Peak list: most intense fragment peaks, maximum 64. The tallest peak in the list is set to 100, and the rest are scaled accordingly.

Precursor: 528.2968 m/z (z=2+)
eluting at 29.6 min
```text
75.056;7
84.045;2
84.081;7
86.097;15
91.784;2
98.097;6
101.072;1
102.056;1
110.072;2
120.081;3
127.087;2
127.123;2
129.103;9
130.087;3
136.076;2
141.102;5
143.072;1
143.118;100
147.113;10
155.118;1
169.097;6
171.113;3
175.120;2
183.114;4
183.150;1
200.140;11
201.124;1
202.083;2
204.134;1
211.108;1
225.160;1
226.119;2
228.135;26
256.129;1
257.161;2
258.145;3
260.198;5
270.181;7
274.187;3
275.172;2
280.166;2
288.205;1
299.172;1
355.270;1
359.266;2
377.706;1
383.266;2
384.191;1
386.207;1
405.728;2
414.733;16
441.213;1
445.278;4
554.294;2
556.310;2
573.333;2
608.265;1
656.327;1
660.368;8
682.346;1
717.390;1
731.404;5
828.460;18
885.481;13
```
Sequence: (+57.02)-IGPASQGLQK [probable, 85%] or something unlisted [outside chance, 15%]
PTMs: carbamidomethylation on the N-terminus; Monoisotopic mass: 1054.5771 Da; Cleavages seen: 8 of 9; Organism: Mus musculus; Measured neutral mass: 1054.579 Da; Residues the ladder does not order: G7-L8
Peaks accounted for: imm(Q-NH3) at 84.045 | imm(K-NH3) at 84.081 | imm(L/I) at 86.097 | imm(Q) at 101.072 | y1-H2O at 129.103 | y1-NH3 at 130.087 | PA-CO internal at 141.102 | a1 at 143.118 | y1 at 147.113 | PA internal at 169.097 | b1 at 171.113 | a2 at 200.140 | GPA internal at 226.119 | b2 at 228.135 | PAS internal at 256.129 | y2-H2O at 257.161 | y2-NH3 at 258.145 | y2 at 275.172 | QGL internal at 299.172 | PASQ internal at 384.191 | SQGL internal at 386.207 | y8-H2O++ at 405.728 | y8++ at 414.733 | PASQG internal at 441.213 | y4 at 445.278 | PASQGL internal at 554.294 | y5-NH3 at 556.310 | y5 at 573.333 | y6 at 660.368 | y7 at 731.404 | y8 at 828.460 | y9 at 885.481

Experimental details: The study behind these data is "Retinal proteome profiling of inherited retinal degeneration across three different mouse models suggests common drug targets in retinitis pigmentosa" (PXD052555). Species sampled: Mus musculus. The digestion used trypsin. Instrument used: Q Exactive. Fragmentation used: HCD.